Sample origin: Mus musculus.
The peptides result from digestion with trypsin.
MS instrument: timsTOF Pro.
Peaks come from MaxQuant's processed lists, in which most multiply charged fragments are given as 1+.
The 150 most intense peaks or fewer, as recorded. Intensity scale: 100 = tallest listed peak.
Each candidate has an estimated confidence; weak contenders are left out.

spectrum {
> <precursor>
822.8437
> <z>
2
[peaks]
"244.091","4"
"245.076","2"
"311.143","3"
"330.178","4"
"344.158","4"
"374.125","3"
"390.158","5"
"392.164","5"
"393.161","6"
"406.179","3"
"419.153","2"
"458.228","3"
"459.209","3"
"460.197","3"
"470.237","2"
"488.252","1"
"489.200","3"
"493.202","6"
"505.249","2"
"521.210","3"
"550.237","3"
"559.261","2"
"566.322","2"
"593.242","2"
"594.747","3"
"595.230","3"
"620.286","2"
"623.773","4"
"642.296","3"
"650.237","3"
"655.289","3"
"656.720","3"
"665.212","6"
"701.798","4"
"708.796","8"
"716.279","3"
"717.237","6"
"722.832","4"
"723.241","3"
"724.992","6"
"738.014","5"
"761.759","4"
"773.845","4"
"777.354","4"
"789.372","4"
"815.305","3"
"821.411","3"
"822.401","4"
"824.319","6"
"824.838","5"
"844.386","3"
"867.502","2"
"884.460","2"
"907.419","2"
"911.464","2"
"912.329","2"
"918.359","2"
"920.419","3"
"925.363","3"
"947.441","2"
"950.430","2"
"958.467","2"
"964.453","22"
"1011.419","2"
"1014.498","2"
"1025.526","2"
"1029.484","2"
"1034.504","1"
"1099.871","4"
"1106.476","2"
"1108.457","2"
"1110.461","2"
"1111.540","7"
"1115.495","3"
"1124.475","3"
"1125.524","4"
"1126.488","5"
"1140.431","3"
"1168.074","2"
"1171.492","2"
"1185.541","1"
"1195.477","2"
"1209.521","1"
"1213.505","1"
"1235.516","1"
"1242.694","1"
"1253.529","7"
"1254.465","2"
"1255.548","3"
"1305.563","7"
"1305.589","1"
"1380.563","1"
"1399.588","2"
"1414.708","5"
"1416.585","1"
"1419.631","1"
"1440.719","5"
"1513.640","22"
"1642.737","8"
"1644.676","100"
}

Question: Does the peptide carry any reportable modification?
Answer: Yes. Present: carbamidomethylation on C5 and carbamidomethylation on C12.

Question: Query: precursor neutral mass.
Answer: First m/z − 1.00728, then × 2: 1643.673 Da.

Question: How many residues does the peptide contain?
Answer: 14 residues in total.

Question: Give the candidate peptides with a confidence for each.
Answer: MPYEC[+57.0215]GSSLDVC[+57.0215]AR - secure, 99%

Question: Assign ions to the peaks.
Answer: 392.164 b3, 406.179 y3, 505.249 y4, 521.210 b4, 620.286 y5, 708.796 y12²⁺, 907.419 y8, 912.329 b8, 947.441 y9-NH3, 964.453 y9, 1106.476 y10-H2O, 1124.475 y10, 1140.431 b10, 1235.516 y11-H2O, 1253.529 y11, 1399.588 y12-NH3, 1416.585 y12, 1513.640 y13, 1644.676 parent

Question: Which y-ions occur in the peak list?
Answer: y3, y4, y5, y8, y9, y10, y11, y12 and y13.

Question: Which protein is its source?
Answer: Complement component C7 (C7, D3YXF5), residues 718 to 731.

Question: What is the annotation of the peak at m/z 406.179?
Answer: The signal at m/z 406.179 is annotated y3: the last 3 residues (CAR), charge 1+.